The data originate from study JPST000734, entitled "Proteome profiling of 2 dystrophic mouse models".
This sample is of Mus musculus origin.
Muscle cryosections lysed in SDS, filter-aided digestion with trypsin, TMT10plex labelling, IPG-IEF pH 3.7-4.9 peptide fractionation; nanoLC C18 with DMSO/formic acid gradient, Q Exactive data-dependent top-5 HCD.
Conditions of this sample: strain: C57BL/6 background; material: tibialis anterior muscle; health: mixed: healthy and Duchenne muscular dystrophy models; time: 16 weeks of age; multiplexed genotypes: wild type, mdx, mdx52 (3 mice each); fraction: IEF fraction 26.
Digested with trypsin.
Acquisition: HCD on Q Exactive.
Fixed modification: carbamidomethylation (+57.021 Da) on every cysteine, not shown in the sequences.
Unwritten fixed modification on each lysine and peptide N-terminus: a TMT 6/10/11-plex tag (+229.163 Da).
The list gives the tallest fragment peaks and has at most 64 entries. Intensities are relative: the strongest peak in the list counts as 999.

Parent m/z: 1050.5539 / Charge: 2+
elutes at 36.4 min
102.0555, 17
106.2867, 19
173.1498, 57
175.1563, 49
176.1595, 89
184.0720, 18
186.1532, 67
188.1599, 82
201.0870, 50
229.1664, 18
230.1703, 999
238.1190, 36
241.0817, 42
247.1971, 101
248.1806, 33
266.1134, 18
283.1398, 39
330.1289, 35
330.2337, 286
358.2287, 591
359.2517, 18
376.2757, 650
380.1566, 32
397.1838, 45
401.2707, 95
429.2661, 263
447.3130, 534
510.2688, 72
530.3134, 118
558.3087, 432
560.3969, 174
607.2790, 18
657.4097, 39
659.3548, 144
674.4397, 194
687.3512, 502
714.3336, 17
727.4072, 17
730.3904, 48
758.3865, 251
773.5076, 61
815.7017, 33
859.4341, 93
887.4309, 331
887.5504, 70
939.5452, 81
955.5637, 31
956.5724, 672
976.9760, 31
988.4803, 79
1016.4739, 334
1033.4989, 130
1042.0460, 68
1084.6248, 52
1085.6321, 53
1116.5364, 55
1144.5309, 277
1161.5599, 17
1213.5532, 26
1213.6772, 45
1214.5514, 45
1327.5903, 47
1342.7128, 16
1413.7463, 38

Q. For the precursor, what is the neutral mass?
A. It comes to 2099.093 Da, via (m/z − 1.00728) × 2.

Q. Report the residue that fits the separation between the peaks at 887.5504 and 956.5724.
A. Observed 69.0220, residue mass 69.0215, matched to serine (S) with dehydration.

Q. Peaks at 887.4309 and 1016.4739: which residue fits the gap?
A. The spacing of 129.0430 matches glutamate (E), whose residue mass is 129.0426.

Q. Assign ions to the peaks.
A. 376.2757 (y1 +K) | 447.3130 (y2 +A) | 560.3969 (y3 +L) | 674.4397 (y4 +N) | 773.5076 (y5 +V) | 887.5504 (y6 +N) | 956.5724 (y7 +S(-18.01)) | 1084.6248 (y8 +Q) | 1213.6772 (y9 +E) | 1342.7128 (y10 +E) | 1413.7463 (y11 +A) | 358.2287 (b1 +Q) | 429.2661 (b2 +A) | 558.3087 (b3 +E) | 687.3512 (b4 +E) | 758.3865 (b5 +A) | 887.4309 (b6 +E) | 1016.4739 (b7 +E) | 1144.5309 (b8 +Q) | 1213.5532 (b9 +S(-18.01)) | 1327.5903 (b10 +N) | 359.2517 (y1-NH3) | 657.4097 (y4-NH3) | 939.5452 (y7-NH3) | 330.2337 (a1) | 401.2707 (a2) | 530.3134 (a3) | 659.3548 (a4) | 730.3904 (a5) | 859.4341 (a6) | 988.4803 (a7) | 1116.5364 (a8) | 1042.0460 (p-NH3^2) | 184.0720 (int. S(-18.01)N) | 201.0870 (int. AE) | 283.1398 (int. S(-18.01)NV) | 330.1289 (int. AEE) | 397.1838 (int. S(-18.01)NVN) | 102.0555 (E immonium) | 230.1703 (tag ion) | 1085.6321 (y8 13C)

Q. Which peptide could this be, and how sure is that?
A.
- QAEEAEEQS(-18.01)NVNLAK (90%)

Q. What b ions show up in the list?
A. b1, b2, b3, b4, b5, b6, b7, b8, b9 and b10.

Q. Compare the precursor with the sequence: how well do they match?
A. We calculate m/z 1050.5523, so the error is +1.5 ppm.

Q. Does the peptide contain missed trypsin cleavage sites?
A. Missed cleavages: none.